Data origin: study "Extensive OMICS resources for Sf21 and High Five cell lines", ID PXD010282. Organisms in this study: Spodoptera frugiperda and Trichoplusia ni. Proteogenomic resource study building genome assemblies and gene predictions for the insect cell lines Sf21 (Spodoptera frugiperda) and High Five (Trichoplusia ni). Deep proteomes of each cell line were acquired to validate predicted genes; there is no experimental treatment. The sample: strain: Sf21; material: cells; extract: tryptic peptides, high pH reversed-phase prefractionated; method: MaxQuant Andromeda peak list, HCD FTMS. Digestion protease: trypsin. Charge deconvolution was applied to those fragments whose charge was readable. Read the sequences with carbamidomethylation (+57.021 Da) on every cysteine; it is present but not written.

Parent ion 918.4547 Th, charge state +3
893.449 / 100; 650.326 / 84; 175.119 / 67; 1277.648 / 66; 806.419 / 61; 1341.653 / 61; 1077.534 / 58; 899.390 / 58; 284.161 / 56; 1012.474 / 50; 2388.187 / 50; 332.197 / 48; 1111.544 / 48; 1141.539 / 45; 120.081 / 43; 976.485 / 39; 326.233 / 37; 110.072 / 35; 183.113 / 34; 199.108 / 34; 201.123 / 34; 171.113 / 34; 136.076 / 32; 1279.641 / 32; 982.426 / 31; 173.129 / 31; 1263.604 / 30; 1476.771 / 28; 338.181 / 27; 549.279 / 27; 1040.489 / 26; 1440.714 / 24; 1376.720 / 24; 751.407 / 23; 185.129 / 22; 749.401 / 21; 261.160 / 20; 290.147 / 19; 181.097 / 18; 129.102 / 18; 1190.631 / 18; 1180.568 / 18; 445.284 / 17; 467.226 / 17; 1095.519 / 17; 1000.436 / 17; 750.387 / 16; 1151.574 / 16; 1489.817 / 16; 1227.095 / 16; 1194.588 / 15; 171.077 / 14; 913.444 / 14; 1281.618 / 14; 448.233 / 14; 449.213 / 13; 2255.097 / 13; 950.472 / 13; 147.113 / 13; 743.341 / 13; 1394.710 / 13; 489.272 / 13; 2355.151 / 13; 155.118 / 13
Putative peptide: LSTPTYGDLN(deam)HLVSLTM(ox)SGVTTCLR (prob. 85%)
Modifications: deamidation on N10 and oxidation on M17; Elemental formula: C117H193N31O41S2; Calculated mass: 2752.3412 Da; Error: +0.4 ppm; Explained intensity: 58%; Bond coverage: 14 of 24; Observed mass: 2752.342 Da; Residues whose order the peaks leave open: L1-S2, T3-P4, T5-L12, C23-L24
Identified fragments: 175.119 y1, 448.233 y3, 549.279 y4, 650.326 y5, 749.401 y6, 806.419 y7, 893.449 y8, 1040.489 y9, 1141.539 y10, 1341.653 y12, 1440.714 y13, 2355.151 y21, 201.123 b2, 750.387 b14(2+), 976.485 y9-64, 1077.534 y10-64, 1277.648 y12-64, 1376.720 y13-64, 2388.187 y22-64, 183.113 b2-18, 284.161 b3-18, 1394.710 b13-18, 1281.618 b24-17(2+), 173.129 a2, 171.113 internal TP-28, 181.097 internal TP-18, 199.108 internal TP, 110.072 immonium H, 136.076 immonium Y